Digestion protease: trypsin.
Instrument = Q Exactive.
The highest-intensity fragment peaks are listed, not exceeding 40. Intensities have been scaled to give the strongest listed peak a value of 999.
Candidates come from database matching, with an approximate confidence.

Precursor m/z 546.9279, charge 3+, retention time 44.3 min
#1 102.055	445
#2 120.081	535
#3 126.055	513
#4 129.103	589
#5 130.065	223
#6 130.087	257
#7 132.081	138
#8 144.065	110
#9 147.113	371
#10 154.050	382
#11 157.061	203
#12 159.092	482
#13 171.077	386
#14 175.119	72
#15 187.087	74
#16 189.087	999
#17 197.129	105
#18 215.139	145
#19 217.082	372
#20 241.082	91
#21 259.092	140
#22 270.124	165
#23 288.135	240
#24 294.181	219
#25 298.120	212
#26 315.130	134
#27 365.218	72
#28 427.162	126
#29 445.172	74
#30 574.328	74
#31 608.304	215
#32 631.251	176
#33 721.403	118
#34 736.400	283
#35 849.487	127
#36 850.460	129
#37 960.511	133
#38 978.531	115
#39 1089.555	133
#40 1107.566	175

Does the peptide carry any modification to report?
Negative.

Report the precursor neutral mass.
Neutral mass: 1637.762 Da; formula: (m/z − 1.00728) × 3.

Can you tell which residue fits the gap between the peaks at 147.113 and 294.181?
Observed difference: 147.068. Matching residue: phenylalanine (F). Residue mass: 147.068.

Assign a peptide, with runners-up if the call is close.
SEEWEEIKNEAFK (99%)

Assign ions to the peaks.
imm E 102.055; imm F 120.081; y1-H2O 129.103; y1-NH3 130.087; y1 147.113; imm W 159.092; a2 189.087; b2 217.082; int EE-H2O 241.082; int EE 259.092; y2 294.181; int NEA 315.130; y3 365.218; int EEW-H2O 427.162; int EEW 445.172; y5 608.304; y6 736.400; y7 849.487; y8-H2O 960.511; y8 978.531; y9-H2O 1089.555; y9 1107.566